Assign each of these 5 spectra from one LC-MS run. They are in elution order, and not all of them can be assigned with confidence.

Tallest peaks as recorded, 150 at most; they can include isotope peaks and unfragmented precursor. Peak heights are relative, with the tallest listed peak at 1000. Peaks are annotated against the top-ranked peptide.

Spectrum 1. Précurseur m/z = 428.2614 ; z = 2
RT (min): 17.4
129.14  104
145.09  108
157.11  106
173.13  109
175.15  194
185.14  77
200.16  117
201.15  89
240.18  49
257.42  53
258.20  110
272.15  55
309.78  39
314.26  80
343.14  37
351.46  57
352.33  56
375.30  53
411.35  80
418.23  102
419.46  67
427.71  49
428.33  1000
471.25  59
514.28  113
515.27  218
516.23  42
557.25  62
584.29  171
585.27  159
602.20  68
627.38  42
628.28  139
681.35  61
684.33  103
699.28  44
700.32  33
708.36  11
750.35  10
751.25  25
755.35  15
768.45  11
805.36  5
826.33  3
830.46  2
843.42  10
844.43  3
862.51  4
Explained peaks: 175.15 is y1 +R | 272.15 is y2 +P | 343.14 is y3 +A | 471.25 is y4 +K | 699.28 is y6 +EV | 257.42 is b4^2+ | 584.29 is b5 +A | 681.35 is b6 +P | 157.11 is y1-H2O | 129.14 is a1 | 258.20 is a2
Match: REVKAPR (more likely than not, 70%)

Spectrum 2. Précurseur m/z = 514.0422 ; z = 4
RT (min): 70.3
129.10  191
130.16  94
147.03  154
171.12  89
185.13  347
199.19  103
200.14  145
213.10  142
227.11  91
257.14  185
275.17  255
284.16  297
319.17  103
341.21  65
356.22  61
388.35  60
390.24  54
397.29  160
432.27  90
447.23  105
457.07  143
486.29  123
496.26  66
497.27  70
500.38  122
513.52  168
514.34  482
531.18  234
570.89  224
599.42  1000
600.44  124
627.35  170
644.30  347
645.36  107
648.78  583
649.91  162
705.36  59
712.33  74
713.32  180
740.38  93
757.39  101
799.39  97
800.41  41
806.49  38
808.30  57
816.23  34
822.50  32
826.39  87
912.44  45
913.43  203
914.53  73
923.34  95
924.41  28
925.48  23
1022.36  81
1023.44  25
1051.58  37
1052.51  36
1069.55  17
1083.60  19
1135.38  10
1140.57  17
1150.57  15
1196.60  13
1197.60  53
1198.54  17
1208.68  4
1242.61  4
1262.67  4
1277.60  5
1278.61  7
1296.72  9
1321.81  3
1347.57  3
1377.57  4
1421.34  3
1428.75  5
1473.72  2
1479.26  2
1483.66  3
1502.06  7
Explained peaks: none
Match: unknown

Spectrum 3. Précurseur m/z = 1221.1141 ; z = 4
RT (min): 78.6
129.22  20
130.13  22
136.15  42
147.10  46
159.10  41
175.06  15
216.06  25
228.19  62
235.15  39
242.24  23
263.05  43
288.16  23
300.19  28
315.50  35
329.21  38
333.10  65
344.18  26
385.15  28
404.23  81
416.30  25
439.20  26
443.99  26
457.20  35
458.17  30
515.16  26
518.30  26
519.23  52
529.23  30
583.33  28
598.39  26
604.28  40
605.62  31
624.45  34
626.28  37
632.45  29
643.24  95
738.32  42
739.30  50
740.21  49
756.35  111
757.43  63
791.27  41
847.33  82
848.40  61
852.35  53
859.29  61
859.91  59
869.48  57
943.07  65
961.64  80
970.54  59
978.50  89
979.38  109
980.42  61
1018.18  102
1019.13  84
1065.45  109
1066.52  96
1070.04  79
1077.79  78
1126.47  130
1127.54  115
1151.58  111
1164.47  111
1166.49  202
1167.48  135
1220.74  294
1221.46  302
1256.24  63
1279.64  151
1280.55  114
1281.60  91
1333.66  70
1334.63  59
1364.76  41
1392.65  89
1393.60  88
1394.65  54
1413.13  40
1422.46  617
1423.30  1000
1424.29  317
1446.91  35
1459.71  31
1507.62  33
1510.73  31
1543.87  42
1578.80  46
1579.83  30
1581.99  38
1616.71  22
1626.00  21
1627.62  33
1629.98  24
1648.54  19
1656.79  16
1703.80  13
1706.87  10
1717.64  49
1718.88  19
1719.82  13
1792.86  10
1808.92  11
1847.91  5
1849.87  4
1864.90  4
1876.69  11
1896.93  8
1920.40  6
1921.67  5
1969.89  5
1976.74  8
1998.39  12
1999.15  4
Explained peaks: none
Match: no peptide assigned

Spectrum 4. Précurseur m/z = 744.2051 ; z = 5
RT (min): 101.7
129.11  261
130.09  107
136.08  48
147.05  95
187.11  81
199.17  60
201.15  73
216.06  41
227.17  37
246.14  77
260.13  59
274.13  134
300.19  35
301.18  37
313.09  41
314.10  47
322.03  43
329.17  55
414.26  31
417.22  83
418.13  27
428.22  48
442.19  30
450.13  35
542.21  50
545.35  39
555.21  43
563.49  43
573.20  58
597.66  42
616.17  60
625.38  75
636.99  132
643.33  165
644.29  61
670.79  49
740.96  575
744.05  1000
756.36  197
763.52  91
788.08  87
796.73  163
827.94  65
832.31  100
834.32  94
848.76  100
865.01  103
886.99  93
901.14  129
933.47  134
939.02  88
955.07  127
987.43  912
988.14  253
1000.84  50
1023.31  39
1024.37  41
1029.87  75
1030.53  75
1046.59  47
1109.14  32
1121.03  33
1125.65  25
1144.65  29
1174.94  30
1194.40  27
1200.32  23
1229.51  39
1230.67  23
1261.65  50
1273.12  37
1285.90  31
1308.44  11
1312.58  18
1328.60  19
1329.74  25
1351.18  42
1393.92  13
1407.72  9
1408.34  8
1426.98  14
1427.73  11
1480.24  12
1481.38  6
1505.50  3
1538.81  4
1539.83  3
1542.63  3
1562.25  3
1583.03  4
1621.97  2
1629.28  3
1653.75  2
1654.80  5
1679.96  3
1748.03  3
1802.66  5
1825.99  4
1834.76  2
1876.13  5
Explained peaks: none
Match: unidentified

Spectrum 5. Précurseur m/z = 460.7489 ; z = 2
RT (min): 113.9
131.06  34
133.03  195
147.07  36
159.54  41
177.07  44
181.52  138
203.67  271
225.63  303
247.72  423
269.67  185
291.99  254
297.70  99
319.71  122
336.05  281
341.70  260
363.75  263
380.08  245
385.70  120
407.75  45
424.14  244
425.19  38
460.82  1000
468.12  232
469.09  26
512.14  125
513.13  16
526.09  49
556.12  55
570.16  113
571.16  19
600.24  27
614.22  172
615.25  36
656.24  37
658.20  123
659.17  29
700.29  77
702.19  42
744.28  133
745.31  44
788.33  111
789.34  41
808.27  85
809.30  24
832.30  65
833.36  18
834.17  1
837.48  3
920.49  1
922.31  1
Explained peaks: none
Match: no confident match

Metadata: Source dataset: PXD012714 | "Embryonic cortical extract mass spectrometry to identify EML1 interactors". The sample was taken from Mus musculus. Sample conditions: strain: Swiss; material: embryonic cerebral cortex lysate; time: embryonic day 13.5; extract: Strep-Tactin pull-down, on-bead tryptic digest. enzyme=trypsin. Run on Orbitrap Fusion, fragmented with HCD. Expect fragment mass errors of up to 0.5 m/z.